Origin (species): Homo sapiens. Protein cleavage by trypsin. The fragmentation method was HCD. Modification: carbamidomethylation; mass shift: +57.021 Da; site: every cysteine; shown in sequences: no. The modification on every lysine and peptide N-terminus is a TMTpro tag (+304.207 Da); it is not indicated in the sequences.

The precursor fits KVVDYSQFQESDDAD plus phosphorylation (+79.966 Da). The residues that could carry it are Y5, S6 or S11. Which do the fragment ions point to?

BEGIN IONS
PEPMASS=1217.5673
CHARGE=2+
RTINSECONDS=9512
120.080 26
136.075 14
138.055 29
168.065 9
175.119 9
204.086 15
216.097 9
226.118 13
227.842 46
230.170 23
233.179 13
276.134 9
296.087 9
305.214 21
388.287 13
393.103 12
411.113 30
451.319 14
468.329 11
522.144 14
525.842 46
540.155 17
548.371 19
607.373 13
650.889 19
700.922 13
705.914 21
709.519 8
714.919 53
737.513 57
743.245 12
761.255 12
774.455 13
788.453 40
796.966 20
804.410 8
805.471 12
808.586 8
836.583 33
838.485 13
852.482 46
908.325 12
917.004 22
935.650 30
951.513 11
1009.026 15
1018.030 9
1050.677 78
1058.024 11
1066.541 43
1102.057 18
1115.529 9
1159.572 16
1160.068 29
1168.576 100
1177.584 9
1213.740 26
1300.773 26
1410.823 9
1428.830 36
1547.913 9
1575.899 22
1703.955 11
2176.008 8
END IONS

Ion evidence (b7^2 at 714.919, b8^2 at 788.453 and b9^2 at 852.482) fits S11, not S6. Looking at b7^2 at 714.919, b8^2 at 788.453 and b9^2 at 852.482, the match is with S11, not with Y5. So it is S11: KVVDYSQFQES[Phospho]DDAD.

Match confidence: 0.99
Explained peaks:
120.080 imm. F
136.075 imm. Y
216.097 int. SQ
276.134 int. QF
305.214 cleaved tag
705.914 b7-H2O^2
709.519 a1
714.919 b7^2
737.513 b1
761.255 y7-H3PO4
788.453 b8^2
808.586 a2
836.583 b2
852.482 b9^2
908.325 y8-H3PO4
917.004 b10^2
935.650 b3
951.513 b11-H3PO4^2
1009.026 b12-H3PO4^2
1050.677 b4
1058.024 b12^2
1066.541 b13-H3PO4^2
1102.057 b14-H3PO4^2
1115.529 b13^2
1168.576 precursor-H3PO4^2
1213.740 b5
1300.773 b6
1410.823 b7-H2O
1428.830 b7
1547.913 a8
1575.899 b8
1703.955 b9